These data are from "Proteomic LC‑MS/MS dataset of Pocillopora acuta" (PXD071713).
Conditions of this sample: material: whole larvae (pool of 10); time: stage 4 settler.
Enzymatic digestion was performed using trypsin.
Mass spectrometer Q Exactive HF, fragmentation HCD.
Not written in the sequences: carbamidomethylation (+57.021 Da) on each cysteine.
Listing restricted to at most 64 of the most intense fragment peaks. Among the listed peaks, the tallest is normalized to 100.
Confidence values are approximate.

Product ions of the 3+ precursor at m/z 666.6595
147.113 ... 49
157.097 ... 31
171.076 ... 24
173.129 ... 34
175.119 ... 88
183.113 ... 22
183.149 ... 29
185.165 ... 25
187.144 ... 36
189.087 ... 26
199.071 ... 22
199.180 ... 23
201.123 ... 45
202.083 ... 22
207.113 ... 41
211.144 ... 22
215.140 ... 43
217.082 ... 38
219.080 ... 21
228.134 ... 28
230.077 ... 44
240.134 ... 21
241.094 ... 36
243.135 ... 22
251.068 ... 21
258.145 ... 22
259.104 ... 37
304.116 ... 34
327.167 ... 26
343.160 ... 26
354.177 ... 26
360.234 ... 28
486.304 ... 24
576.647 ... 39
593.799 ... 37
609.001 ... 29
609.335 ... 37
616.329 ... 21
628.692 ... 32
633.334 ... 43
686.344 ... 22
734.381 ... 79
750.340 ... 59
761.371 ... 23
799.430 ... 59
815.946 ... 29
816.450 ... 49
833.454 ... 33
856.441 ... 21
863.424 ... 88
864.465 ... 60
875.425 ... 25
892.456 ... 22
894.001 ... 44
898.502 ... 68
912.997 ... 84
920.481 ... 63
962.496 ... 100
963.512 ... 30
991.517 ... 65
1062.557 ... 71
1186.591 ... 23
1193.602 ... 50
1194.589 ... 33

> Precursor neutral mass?
The expression (m/z − 1.00728) × 3 evaluates to 1996.957 Da.

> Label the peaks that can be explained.
175.12 y1 +R, 360.23 y3 +GK, 633.33 y6 +GTD, 734.38 y7 +T, 833.45 y8 +V, 920.48 y9 +S, 991.52 y10 +A, 1062.56 y11 +A, 1193.60 y12 +M, 157.10 b2 +GV, 258.15 b3 +T, 240.13 b3-H2O, 327.17 b4-H2O

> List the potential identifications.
{"GVTSEAM[Oxidation]LMAASVTGTDGKR": 0.95, "GVTSEAMLM[Oxidation]AASVTGTDGKR": 0.05}

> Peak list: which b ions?
b2 and b3.

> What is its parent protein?
Tyrosine--tRNA ligase (PMEA_00009030, A0AAU9WPR4, Pocillopora meandrina), residues 481 to 500.

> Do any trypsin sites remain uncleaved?
The number of missed sites is 1: after K19.